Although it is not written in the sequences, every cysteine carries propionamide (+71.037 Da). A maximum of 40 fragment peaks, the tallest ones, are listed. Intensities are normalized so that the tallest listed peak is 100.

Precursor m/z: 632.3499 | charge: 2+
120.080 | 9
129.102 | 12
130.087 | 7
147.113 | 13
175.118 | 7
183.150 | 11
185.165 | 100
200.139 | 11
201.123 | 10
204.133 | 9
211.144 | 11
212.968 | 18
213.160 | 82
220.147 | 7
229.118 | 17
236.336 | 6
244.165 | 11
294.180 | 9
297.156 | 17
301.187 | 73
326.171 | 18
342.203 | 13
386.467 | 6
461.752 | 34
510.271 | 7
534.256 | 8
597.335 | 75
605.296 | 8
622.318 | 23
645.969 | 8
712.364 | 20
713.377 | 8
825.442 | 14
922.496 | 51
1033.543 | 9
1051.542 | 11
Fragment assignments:
147.113	y1 +K
204.133	y2 +G
301.187	y3 +P
597.335	y6 +PAQ
712.364	y7 +D
825.442	y8 +L
922.496	y9 +P
461.752	y9 2+
1051.542	y10 +E
213.160	b2 +LV
342.203	b3 +E
129.102	y1-H2O
130.087	y1-NH3
185.165	a2
183.150	int(PL-CO)
201.123	int(VE-CO)
211.144	int(PL)
229.118	int(VE)
297.156	int(PAQ)
326.171	int(VEP)
622.318	int(PLDPAQ)
Matches:
1. LVEPLDPAQPGK [very strong, 99%]
PTMs: none | Bonds covered: 8 of 11 | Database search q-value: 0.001 | Protein: Cytoplasmic aconitate hydratase (ACO1, Q0VCU1) | Position in protein: 8-19 | Protein's organism: Bos taurus | Order not fixed by the main ion series: L1-V2, P7-Q9

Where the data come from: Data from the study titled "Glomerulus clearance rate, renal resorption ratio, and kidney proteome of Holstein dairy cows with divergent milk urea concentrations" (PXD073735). Origin (species): Bos taurus. Digest: trypsin. Mass spectrometer used: Q Exactive HF.